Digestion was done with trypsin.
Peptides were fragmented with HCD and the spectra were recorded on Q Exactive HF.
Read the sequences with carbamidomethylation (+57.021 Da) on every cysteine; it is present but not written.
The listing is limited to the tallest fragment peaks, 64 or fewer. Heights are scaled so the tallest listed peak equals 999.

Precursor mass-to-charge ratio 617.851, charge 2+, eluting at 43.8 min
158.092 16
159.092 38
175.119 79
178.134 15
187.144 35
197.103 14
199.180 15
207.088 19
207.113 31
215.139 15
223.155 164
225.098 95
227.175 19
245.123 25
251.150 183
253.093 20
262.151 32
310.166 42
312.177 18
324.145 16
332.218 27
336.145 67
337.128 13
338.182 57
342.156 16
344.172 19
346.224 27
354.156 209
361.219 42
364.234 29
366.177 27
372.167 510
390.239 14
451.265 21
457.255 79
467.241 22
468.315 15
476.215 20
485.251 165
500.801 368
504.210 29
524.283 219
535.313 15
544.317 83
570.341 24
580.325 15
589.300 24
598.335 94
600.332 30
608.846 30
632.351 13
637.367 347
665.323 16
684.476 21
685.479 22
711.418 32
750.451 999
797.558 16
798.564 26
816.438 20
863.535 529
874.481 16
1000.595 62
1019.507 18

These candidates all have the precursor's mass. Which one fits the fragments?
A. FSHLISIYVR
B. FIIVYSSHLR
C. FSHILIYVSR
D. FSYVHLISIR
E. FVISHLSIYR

Best fit: C
b and y ions that find a matching peak: 10 for A, 2 for B, 15 for C, 4 for D and 4 for E.

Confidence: near certain
Annotated peaks:
mz,ion
175.119,y1+ +R
262.151,y2+ +S
361.219,y3+ +V
524.283,y4+ +Y
637.367,y5+ +I
750.451,y6+ +L
863.535,y7+ +I
1000.595,y8+ +H
500.801,y8++
544.317,y9++ +S
372.167,b3+ +FSH
485.251,b4+ +I
598.335,b5+ +L
711.418,b6+ +I
874.481,b7+ +Y
158.092,y1-NH3+
245.123,y2-NH3+
535.313,y9-H2O++
354.156,b3-H2O+
467.241,b4-H2O+
580.325,b5-H2O+
207.113,a2+
344.172,a3+
457.255,a4+
570.341,a5+
608.846,p-H2O++
197.103,internal-SH-CO
199.180,internal-IL-CO
207.088,internal-SH-H2O
223.155,internal-HI-CO
225.098,internal-SH
227.175,internal-IL
251.150,internal-HI
338.182,internal-SHI
364.234,internal-HIL
390.239,internal-LIY
451.265,internal-SHIL